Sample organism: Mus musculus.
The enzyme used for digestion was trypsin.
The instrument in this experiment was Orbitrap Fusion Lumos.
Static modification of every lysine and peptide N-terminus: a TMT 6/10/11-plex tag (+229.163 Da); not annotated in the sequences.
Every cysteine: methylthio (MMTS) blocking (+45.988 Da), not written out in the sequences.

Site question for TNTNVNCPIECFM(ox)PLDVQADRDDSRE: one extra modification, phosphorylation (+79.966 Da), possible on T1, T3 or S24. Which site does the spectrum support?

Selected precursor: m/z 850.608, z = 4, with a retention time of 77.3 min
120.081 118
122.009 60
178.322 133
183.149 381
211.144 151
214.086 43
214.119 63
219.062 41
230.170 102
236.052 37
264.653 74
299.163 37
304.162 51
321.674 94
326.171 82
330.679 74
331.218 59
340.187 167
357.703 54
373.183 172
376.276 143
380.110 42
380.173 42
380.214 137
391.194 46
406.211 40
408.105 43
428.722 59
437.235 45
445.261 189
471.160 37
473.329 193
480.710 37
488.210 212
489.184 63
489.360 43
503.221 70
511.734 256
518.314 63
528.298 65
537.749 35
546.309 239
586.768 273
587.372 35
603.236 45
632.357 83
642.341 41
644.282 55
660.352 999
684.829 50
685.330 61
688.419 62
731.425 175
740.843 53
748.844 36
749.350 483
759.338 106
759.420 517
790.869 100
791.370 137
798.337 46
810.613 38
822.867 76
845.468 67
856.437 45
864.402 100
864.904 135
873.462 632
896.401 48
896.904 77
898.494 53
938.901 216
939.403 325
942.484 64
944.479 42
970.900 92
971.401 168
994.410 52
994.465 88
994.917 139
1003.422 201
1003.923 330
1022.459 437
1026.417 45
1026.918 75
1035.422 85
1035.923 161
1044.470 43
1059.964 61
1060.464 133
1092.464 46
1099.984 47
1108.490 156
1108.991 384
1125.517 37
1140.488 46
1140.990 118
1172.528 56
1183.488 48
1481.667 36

TNTNVNCPIECFM(ox)PLDVQADRDDS(ph)RE, modified at S24. Evidence: b4 at 660.352, b5 at 759.420 and b6 at 873.462. Fits S24. Does not fit T3. A modification at S24 accounts for b4 at 660.352, b5 at 759.420 and b6 at 873.462, whereas one at T1 does not.

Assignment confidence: confident
Fragment matches:
F immonium	120.081
internal PI-CO	183.149
internal PI	211.144
internal NV	214.119
cleaved tag	230.170
y2	304.162
internal PLD	326.171
b1	331.218
internal PIE	340.187
y3-H3PO4	373.183
y6-H3PO4++	380.173
b2	445.261
y3	471.160
y4-H3PO4	488.210
internal CPIE	489.184
a3	518.314
b3-H2O	528.298
b3	546.309
y10-H3PO4++	586.768
y5-H3PO4	603.236
a4	632.357
b4-H2O	642.341
y11-H3PO4++	644.282
b4	660.352
a5	731.425
y13-H3PO4++	749.350
y6-H3PO4	759.338
b5	759.420
y13++	798.337
y14-H3PO4++	822.867
a6	845.468
b6-NH3	856.437
b6	873.462
y15-H3PO4++	896.401
y15-H3PO4++ isotope	896.904
y16-H3PO4++	970.900
y16-H3PO4++ isotope	971.401
a7	994.465
b7	1022.459
y17-H3PO4++	1035.422
y17-H3PO4++ isotope	1035.923
y19-H3PO4++	1140.488
y19-H3PO4++ isotope	1140.990
y10-H3PO4	1172.528